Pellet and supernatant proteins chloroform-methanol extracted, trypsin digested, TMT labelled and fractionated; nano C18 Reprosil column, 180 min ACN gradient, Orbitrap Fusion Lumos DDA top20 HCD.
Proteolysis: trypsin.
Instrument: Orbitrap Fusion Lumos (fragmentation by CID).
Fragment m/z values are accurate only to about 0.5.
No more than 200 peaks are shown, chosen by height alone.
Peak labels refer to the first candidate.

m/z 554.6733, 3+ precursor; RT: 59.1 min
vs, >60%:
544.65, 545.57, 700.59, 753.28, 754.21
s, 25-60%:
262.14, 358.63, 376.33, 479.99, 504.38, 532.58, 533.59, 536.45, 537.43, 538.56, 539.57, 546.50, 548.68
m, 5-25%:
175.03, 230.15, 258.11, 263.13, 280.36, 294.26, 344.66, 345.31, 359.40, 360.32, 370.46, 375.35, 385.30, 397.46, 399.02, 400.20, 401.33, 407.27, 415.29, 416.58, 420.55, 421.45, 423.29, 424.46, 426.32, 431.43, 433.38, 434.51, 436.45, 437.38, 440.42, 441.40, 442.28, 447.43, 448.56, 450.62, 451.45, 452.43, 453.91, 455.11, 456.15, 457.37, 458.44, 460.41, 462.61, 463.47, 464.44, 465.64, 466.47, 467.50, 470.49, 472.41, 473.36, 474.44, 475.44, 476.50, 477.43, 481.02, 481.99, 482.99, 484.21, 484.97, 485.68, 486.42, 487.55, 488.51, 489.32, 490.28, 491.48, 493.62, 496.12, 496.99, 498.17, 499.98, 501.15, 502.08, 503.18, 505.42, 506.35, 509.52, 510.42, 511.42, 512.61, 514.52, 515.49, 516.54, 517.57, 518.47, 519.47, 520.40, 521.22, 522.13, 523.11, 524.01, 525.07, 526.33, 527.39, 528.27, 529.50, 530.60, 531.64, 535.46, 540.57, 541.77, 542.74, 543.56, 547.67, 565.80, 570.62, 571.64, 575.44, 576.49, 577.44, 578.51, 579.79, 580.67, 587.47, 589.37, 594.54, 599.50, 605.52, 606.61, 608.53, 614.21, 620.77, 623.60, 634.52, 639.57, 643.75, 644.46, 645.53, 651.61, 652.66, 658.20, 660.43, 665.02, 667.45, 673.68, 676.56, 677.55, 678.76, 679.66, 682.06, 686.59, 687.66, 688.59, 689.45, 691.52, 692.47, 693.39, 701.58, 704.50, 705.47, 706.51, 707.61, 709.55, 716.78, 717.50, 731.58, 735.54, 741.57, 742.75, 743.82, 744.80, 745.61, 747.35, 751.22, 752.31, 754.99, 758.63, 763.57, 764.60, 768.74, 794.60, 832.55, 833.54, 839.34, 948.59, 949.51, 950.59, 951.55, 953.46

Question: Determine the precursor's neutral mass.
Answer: Neutral mass = 3 × (m/z − 1.00728) = 1660.998 Da.

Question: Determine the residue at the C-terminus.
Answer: Lysine, K.

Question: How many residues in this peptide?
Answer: It contains 9 residues.

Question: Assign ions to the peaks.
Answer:
y1	376.33
y2	447.43
y3	504.38
y4	575.44
y5	704.50
y6	833.54
b1	587.47
b4++	479.99
b5++	544.65
b7++	608.53
y4 isotope	576.49
y5 isotope	705.47

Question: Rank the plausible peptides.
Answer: [TMT6plex]-K[TMT6plex]ELEEAGAK[TMT6plex]
ID confidence: 0.99

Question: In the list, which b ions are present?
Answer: b1, b4, b5 and b7.

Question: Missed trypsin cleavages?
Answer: missed=1; after K1.

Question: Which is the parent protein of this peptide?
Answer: Large ribosomal subunit protein bL12 (rplL, Q31QK6), residues 116 to 124.

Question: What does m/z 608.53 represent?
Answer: You are looking at b7++ at m/z 608.53, which corresponds to the first 7 residues (KELEEAG), charge 2+.